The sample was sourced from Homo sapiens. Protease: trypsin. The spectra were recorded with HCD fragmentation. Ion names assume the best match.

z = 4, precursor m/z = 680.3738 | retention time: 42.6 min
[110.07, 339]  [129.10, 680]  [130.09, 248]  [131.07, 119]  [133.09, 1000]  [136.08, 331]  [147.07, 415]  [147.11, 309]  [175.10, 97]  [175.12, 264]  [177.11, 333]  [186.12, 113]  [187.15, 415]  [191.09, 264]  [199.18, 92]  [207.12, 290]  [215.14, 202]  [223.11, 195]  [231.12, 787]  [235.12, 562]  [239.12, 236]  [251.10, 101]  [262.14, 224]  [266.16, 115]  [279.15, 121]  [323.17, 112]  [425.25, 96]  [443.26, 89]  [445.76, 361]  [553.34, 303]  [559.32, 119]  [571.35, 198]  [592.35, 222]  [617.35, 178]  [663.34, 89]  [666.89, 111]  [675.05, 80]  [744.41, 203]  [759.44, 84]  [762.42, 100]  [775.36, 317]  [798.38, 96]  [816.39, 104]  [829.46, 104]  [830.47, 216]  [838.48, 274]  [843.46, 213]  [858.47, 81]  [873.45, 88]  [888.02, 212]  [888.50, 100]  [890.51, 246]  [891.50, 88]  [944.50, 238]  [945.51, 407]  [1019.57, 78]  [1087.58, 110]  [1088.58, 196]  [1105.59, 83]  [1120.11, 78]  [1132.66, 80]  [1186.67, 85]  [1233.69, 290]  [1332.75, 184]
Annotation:
m/z 147.11: y1
m/z 262.14: y2
m/z 571.35: y5
m/z 890.51: y7
m/z 445.76: y7²⁺
m/z 1019.57: y8
m/z 1132.66: y9
m/z 1233.69: y10
m/z 617.35: y10²⁺
m/z 1332.75: y11
m/z 666.89: y11²⁺
m/z 759.44: y13²⁺
m/z 838.48: y15²⁺
m/z 559.32: y15³⁺
m/z 888.02: y16²⁺
m/z 592.35: y16³⁺
m/z 1120.11: y20²⁺
m/z 266.16: b2
m/z 829.46: b7
m/z 944.50: b8
m/z 129.10: y1-H2O
m/z 130.09: y1-NH3
m/z 553.34: y5-H2O
m/z 110.07: Imm-H
m/z 136.08: Imm-Y
Peptide candidates: {"KHTLSYVDVGTGKVTLEYRPVIDK": "90%"}
Mods: none
Theoretical neutral mass: 2717.4752 Da
Mass error: -3.4 ppm
Measured neutral mass: 2717.466 Da